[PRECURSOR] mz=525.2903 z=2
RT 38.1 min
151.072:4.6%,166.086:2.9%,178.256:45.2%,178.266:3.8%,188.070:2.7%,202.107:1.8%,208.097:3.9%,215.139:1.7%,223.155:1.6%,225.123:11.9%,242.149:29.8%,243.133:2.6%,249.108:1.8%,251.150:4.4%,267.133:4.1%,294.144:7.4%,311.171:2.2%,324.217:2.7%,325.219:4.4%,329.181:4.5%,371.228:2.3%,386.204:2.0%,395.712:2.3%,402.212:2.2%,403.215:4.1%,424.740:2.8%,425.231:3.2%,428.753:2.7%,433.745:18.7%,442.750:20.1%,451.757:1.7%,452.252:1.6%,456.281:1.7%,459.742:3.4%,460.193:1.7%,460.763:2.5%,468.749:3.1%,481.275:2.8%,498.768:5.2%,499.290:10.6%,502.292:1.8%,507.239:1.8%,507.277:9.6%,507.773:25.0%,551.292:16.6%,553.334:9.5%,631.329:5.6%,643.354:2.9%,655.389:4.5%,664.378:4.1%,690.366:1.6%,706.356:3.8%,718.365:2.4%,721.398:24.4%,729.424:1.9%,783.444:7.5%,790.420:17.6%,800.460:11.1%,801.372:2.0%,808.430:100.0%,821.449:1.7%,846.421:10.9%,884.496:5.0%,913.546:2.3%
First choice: LQSGIRQTF
Reliability: 99%
Lower-ranked matches: none
Modified residues: none
Calculated monoisotopic mass: 1048.5665 Da
Mass error: -0.5 ppm
Explained intensity: 58%
Bonds covered: 8 of 8
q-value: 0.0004
Source protein: Fasciculation and elongation protein zeta-1 (FEZ1, Q99689)
Precursor neutral mass: 1048.566 Da
Ion assignments:
151.072:4.6% (unknown),166.086:2.9% (y(1)),178.256:45.2% (unknown),178.266:3.8% (unknown),188.070:2.7% (unknown),202.107:1.8% (unknown),208.097:3.9% (unknown),215.139:1.7% (unknown),223.155:1.6% (unknown),225.123:11.9% (b(2)-NH3),242.149:29.8% (b(2)),243.133:2.6% (unknown),249.108:1.8% (unknown),251.150:4.4% (unknown),267.133:4.1% (y(2)),294.144:7.4% (unknown),311.171:2.2% (b(3)-H2O),324.217:2.7% (unknown),325.219:4.4% (unknown),329.181:4.5% (b(3)),371.228:2.3% (unknown),386.204:2.0% (b(4)),395.712:2.3% (y(7)-H2O++),402.212:2.2% (unknown),403.215:4.1% (unknown),424.740:2.8% (unknown),425.231:3.2% (unknown),428.753:2.7% (unknown),433.745:18.7% (b(8)-H2O++),442.750:20.1% (b(8)++),451.757:1.7% (unknown),452.252:1.6% (unknown),456.281:1.7% (unknown),459.742:3.4% (y(8)-H2O++),460.193:1.7% (unknown),460.763:2.5% (unknown),468.749:3.1% (y(8)++),481.275:2.8% (b(5)-H2O),498.768:5.2% (unknown),499.290:10.6% (b(5)),502.292:1.8% (unknown),507.239:1.8% (unknown),507.277:9.6% (unknown),507.773:25.0% (unknown),551.292:16.6% (y(4)),553.334:9.5% (unknown),631.329:5.6% (unknown),643.354:2.9% (unknown),655.389:4.5% (b(6)),664.378:4.1% (y(5)),690.366:1.6% (unknown),706.356:3.8% (unknown),718.365:2.4% (unknown),721.398:24.4% (y(6)),729.424:1.9% (unknown),783.444:7.5% (b(7)),790.420:17.6% (y(7)-H2O),800.460:11.1% (unknown),801.372:2.0% (unknown),808.430:100.0% (y(7)),821.449:1.7% (unknown),846.421:10.9% (unknown),884.496:5.0% (b(8)),913.546:2.3% (unknown)

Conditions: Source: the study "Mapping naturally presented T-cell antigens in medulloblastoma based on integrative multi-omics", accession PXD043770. Source organism: Homo sapiens. No protease was used to prepare these peptides. Instrument and fragmentation method: Orbitrap Fusion Lumos, CID.